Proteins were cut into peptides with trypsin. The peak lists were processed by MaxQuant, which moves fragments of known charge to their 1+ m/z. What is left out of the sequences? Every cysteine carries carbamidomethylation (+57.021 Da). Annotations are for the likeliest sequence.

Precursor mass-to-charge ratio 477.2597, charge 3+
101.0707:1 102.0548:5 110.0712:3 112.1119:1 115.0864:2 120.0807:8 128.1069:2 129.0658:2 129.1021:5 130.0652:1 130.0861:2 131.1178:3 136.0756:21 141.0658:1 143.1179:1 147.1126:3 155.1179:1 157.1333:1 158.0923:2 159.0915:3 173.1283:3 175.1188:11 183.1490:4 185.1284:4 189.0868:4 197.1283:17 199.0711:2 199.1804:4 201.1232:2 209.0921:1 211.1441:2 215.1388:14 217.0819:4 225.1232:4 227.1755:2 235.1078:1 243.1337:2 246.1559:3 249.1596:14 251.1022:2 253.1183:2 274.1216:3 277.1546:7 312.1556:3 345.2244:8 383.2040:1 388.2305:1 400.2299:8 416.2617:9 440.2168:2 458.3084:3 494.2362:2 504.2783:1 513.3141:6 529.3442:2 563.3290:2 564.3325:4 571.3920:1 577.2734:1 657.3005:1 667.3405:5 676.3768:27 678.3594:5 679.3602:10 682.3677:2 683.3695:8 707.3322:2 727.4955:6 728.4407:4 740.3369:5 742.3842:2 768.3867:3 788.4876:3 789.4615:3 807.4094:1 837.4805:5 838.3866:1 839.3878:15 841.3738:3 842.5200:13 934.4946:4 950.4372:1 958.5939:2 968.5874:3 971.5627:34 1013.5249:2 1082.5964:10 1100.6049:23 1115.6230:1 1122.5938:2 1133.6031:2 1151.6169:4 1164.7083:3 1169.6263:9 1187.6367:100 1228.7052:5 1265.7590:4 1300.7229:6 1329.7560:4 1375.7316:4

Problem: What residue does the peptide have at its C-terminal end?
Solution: Arginine, R.

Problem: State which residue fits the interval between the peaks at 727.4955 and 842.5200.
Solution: Gap: 115.0245 | Match: aspartate (D) | Residue mass: 115.0269

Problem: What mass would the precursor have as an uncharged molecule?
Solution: 1428.757 Da, found by subtracting 1.00728 from the m/z and multiplying the difference by 3.

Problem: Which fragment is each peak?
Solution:
* 175.1188 = y1
* 246.1559 = y2
* 345.2244 = y3
* 458.3084 = y4
* 571.3920 = y5
* 727.4955 = y6
* 842.5200 = y7
* 971.5627 = y8
* 1100.6049 = y9
* 1187.6367 = y10
* 1300.7229 = y11
* 243.1337 = b2
* 158.0923 = y1-NH3
* 1082.5964 = y9-H2O
* 1169.6263 = y10-H2O
* 225.1232 = b2-H2O
* 312.1556 = b3-H2O
* 841.3738 = b7-H2O
* 102.0548 = a1
* 215.1388 = a2
* 173.1283 = int LS-CO
* 189.0868 = int SE-CO
* 199.0711 = int SE-H2O
* 199.1804 = int LL-CO
* 201.1232 = int LS
* 217.0819 = int SE
* 227.1755 = int LL

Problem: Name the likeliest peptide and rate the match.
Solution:
1. ELSEEDRLLVAR | confident